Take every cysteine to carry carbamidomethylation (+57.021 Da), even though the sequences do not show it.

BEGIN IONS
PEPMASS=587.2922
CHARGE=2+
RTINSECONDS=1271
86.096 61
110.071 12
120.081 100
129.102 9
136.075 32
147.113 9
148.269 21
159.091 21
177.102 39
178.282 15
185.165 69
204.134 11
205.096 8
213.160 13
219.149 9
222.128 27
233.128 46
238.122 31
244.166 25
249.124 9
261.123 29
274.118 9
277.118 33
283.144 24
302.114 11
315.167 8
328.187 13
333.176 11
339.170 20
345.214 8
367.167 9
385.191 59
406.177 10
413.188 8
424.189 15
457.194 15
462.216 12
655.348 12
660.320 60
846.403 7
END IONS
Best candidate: VIDWPTEEGK
P(correct): 99%
Close rivals: -
Mods: none
Elemental formula: C53H80N12O18
Theoretical neutral mass: 1172.5714 Da
Matched intensity: 34%
Bond coverage: 7 of 9
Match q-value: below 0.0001
Organism: Homo sapiens
Measured neutral mass: 1172.570 Da
Termini: one end was not made by the enzyme
Peak labels:
86.096: Imm-L/I
129.102: y(1)-H2O
147.113: y(1)
159.091: Imm-W
185.165: a(2)
204.134: y(2)
213.160: b(2)
315.167: y(3)-H2O
328.187: b(3)
333.176: y(3)
457.194: int(PTEE)
462.216: y(4)
660.320: y(6)
846.403: y(7)

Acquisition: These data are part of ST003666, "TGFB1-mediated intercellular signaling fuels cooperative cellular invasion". Sample organism: Homo sapiens. Conditions of this sample: material: conditioned medium; strain: follower subpopulation. Enzymatic digestion was performed using trypsin. The instrument was Thermo Orbitrap Fusion Lumos Tribrid, and the fragmentation method was HCD.